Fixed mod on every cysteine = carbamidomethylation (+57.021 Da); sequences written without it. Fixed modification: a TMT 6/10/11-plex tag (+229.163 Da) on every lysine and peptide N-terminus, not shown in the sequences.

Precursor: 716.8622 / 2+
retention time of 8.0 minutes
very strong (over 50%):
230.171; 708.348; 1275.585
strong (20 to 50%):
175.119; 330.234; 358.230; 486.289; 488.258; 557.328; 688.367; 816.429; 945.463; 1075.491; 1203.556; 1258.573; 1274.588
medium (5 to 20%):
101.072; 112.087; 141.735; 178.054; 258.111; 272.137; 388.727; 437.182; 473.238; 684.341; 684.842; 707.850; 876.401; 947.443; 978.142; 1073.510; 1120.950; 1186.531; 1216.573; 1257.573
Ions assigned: 175.119 = y1 +R, 488.258 = y4 +QAN, 876.401 = y7 +MQE, 947.443 = y8 +A, 1075.491 = y9 +Q, 358.230 = b1 +Q, 486.289 = b2 +Q, 557.328 = b3 +A, 688.367 = b4 +M, 816.429 = b5 +Q, 945.463 = b6 +E, 272.137 = y2-NH3, 330.234 = a1, 707.850 = precursor-H2O 2+, 708.348 = precursor-NH3 2+, 258.111 = int(QE), 101.072 = imm Q, 112.087 = imm R-NH3, 230.171 = intact tag
First choice: QQAMQEQANR (confidence 99%)
Mods: only the fixed ones | Theoretical neutral mass: 1431.7092 Da | Error: +0.5 ppm | Explained intensity: 60% | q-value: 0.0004 | Protein's organism: Gallus gallus | Residues the ladder does not order: Q7-N9

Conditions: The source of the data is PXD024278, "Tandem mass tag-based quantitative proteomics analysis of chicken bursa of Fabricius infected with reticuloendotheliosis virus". Material from Gallus gallus was analysed. The sample: strain: specific-pathogen-free chicken; material: bursa of Fabricius; fraction: 5. Proteins were digested with trypsin. Instrument and fragmentation method: Q Exactive Plus, HCD.